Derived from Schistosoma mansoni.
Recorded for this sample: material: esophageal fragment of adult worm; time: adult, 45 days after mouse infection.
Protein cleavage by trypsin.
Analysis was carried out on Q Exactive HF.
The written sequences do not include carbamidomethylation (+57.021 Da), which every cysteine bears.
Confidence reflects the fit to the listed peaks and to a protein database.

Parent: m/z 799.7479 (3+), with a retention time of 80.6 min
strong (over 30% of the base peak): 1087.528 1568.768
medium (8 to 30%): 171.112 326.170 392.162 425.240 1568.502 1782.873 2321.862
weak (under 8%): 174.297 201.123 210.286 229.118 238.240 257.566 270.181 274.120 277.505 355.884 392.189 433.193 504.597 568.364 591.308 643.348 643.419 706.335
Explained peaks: y5 at 591.308 | y6 +D at 706.335 | y10 at 1087.528 | b2 +GL at 171.112 | b3 +V at 270.181 | LS internal at 201.123 | VE internal at 229.118 | IC internal at 274.120 | VEP internal at 326.170 | PDLV internal at 425.240
Assignment: GLVEPDLVICLTPGNLDELSSR (low, 60%)